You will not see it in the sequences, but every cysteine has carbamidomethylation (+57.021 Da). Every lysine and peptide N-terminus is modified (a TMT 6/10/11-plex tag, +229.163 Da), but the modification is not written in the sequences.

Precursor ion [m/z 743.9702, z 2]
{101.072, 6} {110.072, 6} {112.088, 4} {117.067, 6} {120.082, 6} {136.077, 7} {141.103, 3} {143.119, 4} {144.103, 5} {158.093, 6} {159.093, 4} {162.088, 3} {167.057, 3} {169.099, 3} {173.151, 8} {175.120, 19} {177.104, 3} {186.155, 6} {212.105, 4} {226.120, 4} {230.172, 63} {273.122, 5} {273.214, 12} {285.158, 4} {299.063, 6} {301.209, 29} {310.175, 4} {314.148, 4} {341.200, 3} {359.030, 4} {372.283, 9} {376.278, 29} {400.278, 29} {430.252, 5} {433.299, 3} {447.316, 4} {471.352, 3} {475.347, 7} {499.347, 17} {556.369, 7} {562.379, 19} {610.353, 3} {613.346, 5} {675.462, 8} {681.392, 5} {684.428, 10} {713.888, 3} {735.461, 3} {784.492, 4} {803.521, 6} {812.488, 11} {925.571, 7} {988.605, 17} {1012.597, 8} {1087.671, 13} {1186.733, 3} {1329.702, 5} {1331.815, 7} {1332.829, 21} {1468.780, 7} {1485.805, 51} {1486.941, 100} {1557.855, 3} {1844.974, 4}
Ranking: {"AVVGQQISVK": "99%"}
Matched intensity: 63%
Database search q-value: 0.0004
Observed mass: 1485.926 Da
Peak assignments: 101.072: imm. Q, 230.172: whole tag, 273.214: a_1, 285.158: int. VGQ, 301.209: b_1, 314.148: int. GQQ, 372.283: a_2, 376.278: y_1, 400.278: b_2, 471.352: a_3, 475.347: y_2, 499.347: b_3, 556.369: b_4, 562.379: y_3, 675.462: y_4, 684.428: b_5, 735.461: precursor-NH3^2, 784.492: a_6, 803.521: y_5, 812.488: b_6, 925.571: b_7, 988.605: y_7, 1012.597: b_8, 1087.671: y_8, 1186.733: y_9, 1486.941: precursor

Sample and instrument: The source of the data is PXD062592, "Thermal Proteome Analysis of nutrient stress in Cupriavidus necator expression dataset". The material is from Cupriavidus necator H16. Sample conditions: strain: H16; material: cells. The peptides result from digestion with trypsin. The mass spectrometer was Q Exactive. Fragment m/z values are singly charged equivalents where a charge could be assigned, and as recorded otherwise.